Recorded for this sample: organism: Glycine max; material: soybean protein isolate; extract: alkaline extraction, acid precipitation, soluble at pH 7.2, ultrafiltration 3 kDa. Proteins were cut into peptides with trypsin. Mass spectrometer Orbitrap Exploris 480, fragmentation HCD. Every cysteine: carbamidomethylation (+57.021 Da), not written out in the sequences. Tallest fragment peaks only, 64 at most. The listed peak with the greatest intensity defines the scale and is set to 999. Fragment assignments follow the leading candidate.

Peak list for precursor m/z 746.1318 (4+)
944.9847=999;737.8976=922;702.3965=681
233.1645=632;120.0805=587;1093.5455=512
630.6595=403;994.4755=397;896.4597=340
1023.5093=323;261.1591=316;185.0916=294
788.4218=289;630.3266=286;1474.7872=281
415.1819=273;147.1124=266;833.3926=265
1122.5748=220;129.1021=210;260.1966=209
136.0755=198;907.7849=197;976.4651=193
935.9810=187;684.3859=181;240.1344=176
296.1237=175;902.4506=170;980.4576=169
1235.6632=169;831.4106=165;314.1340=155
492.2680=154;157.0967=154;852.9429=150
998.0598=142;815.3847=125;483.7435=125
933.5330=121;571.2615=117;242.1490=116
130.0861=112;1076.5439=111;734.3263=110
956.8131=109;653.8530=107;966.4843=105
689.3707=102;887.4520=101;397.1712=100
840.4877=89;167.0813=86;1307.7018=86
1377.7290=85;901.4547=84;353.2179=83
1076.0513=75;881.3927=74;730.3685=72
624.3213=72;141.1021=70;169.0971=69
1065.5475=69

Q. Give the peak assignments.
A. y_1+ (147.11), y_2+ (260.20), y_7+ (966.48), y_7++ (483.74), y_8+ (1023.51), y_9+ (1122.57), y_10+ (1235.66), y_11++ (653.85), y_12+ (1377.73), y_12++ (689.37), y_13+ (1474.79), y_13++ (737.90), y_13+++ (492.27), y_14++ (788.42), y_15++ (852.94), y_16++ (896.46), y_17++ (944.98), y_17+++ (630.33), y_19++ (1076.05), y_24+++ (907.78), y_25+++ (956.81), b_2+ (261.16), b_6+ (730.37), b_7+ (831.41), b_8+ (994.48), b_9+ (1093.55), y_1-H2O+ (129.10), y_1-NH3+ (130.09), y_16-H2O++ (887.45), y_17-H2O++ (935.98), b_8-H2O+ (976.47), a_2+ (233.16), a_9+ (1065.55), int(PA-CO) (141.10), int(VG) (157.10), int(PS-H2O) (167.08), int(PA) (169.10), int(PS) (185.09), int(PAA) (240.13), int(PSE-H2O) (296.12), int(PSE) (314.13), int(PAAL) (353.22), int(PSET) (415.18), F immonium (120.08), Y immonium (136.08), y_17+++ 13C (630.66), y_19++ 13C (1076.54)

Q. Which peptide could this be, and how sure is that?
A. {"IFFANHTYVPSETPAALVGYREEELK": "99%"}

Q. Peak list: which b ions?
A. b2, b6, b7, b8 and b9.

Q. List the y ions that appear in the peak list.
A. y1, y2, y7, y8, y9, y10, y11, y12, y13, y14, y15, y16, y17, y19, y24 and y25.

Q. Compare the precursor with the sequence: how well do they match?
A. Calculation gives m/z 746.1315, hence an error of +0.3 ppm.

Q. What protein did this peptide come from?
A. Seed linoleate 9S-lipoxygenase-2 (LOX1.2, P09439, Glycine max), residues 172 to 197 (not unique: other genes encoding it, 3).